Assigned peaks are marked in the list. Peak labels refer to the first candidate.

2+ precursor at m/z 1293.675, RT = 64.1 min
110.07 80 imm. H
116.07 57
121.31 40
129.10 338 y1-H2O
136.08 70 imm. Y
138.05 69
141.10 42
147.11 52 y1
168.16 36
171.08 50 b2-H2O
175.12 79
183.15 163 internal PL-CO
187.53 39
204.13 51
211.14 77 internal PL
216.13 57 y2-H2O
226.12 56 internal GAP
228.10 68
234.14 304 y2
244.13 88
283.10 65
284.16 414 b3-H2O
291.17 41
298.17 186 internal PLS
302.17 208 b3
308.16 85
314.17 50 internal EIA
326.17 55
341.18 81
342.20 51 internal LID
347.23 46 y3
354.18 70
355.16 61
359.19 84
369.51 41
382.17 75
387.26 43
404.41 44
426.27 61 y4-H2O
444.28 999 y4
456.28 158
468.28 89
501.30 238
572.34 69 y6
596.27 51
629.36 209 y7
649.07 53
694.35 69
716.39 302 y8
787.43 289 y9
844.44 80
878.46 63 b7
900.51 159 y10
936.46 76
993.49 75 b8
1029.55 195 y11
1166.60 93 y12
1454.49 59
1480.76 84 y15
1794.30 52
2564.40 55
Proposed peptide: STLIDK[Carbamidomethyl]YDLSNLHEIASGGAPLSK (low, 40%) / STLID[Carbamidomethyl]KYDLSNLHEIASGGAPLSK (very low, 25%) / [Carbamidomethyl]-STLIDKYDLSNLHEIASGGAPLSK (very low, 5%) / anything else (very low, 30%)
Neutral mass: 2585.335 Da

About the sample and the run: Protein digestion was performed with trypsin. MS instrument: Q Exactive | fragmentation: HCD.